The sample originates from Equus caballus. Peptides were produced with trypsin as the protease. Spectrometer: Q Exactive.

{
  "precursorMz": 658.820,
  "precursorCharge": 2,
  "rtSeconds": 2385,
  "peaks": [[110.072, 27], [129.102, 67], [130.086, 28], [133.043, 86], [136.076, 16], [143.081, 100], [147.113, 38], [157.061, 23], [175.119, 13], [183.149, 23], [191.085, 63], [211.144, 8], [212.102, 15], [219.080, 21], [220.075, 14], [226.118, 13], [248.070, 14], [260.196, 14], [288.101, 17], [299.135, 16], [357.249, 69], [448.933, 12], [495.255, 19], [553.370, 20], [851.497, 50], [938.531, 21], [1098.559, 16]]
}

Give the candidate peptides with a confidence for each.
1. SMC[Carbamidomethyl]SPNSPVPIK [0.99]

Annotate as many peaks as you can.
147.113 y1, 260.196 y2, 357.249 y3, 553.370 y5, 851.497 y8, 938.531 y9, 1098.559 y10, 219.080 b2, 129.102 y1-H2O, 130.086 y1-NH3, 191.085 a2, 183.149 int PI-CO, 211.144 int PI, 212.102 int PN, 220.075 int C[Carbamidomethyl]S-CO, 248.070 int C[Carbamidomethyl]S, 299.135 int SPN, 495.255 int PNSPV, 133.043 imm C(cam)

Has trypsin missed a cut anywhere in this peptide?
Missed sites: 0.

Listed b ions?
b2.

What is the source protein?
Ig mu chain C region (IGHM, A0A3Q2H908), residues 339 to 350.

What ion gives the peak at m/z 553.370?
You are looking at y5 at m/z 553.370, which corresponds to the last 5 residues (PVPIK), charge 1+.